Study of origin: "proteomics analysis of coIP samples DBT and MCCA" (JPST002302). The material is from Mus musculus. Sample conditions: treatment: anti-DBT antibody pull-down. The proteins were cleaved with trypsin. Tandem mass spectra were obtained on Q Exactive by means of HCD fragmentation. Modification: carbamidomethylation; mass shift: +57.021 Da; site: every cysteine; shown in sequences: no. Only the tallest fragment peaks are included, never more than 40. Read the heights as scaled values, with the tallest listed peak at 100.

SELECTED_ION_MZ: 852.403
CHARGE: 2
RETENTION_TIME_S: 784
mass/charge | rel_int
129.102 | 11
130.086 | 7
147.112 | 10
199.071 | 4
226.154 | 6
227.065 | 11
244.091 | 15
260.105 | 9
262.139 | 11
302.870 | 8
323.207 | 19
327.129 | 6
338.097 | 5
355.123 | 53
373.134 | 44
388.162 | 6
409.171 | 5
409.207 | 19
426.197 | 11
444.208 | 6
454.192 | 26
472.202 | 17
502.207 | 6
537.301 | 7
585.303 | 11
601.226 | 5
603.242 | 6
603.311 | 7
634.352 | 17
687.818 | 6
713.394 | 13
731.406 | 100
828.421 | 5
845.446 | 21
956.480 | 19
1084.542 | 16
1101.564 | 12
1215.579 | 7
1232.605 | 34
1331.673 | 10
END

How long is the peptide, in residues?
It has 14 residues.

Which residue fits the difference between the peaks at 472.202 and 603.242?
The residue matching the gap of 131.040 is methionine (M), residue mass 131.040.

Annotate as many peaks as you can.
147.112 y1, 262.139 y2, 409.207 y3, 537.301 y4, 634.352 y5, 731.406 y6, 845.446 y7, 1101.564 y9, 1232.605 y10, 1331.673 y11, 373.134 b3, 472.202 b4, 603.242 b5, 129.102 y1-H2O, 130.086 y1-NH3, 713.394 y6-H2O, 828.421 y7-NH3, 956.480 y8-NH3, 1084.542 y9-NH3, 1215.579 y10-NH3, 227.065 b2-H2O, 355.123 b3-H2O, 454.192 b4-H2O, 444.208 a4, 226.154 PK internal, 244.091 DQ internal, 260.105 MQ internal, 323.207 PPK internal, 388.162 MQQ internal, 502.207 MQQN internal, 585.303 PPKFD internal

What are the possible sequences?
{"EDQVMQQNPPKFDK": "99%"}

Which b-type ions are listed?
b3, b4 and b5.

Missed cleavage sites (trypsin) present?
1, after K11.